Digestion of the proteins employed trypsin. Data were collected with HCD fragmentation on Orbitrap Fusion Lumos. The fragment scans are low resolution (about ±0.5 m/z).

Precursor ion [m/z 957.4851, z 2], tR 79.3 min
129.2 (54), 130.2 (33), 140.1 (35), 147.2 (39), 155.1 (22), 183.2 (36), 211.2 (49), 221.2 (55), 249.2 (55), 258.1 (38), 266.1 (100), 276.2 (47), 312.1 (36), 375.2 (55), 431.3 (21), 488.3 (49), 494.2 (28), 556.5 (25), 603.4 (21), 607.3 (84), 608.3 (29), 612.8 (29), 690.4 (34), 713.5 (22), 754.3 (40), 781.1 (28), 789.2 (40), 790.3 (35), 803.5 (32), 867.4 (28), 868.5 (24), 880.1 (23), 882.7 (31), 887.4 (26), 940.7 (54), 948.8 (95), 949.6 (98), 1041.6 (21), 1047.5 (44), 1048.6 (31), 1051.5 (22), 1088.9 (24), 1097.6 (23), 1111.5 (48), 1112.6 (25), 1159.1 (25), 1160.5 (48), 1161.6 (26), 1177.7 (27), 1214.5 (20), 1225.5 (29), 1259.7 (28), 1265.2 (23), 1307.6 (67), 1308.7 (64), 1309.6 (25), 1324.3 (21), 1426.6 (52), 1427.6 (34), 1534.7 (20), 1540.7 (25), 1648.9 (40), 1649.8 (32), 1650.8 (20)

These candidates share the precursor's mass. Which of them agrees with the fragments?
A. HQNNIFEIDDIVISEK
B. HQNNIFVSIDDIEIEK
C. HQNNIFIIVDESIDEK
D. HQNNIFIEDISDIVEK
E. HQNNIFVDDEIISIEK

D. Matching the b and y ions to the spectrum gives 13 for A, 11 for B, 12 for C, 22 for D and 10 for E.

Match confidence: very strong
Fragment matches: b2 (266.1) | p-H2O 2+ (948.8) | b5 (607.3) | y11 (1307.6) | y11 isotope (1308.7) | b2-NH3 (249.2) | y3 (375.2) | y1-H2O (129.2) | b12 (1426.6) | y4 (488.3) | b9 (1111.5) | y10 (1160.5) | y2 (276.2) | y9 (1047.5) | y14 (1648.9) | b6 (754.3) | y1 (147.2) | y6 (690.4) | b12 isotope (1427.6) | y14 isotope (1649.8) | y7 (803.5) | y9 isotope (1048.6) | b5 isotope (608.3) | b10 2+ (612.8) | b7 (867.4) | b4 (494.2) | y10 isotope (1161.6) | b9 isotope (1112.6) | b9 2+ (556.5) | y15-H2O 2+ (880.1) | y5 (603.4) | y13 (1534.7)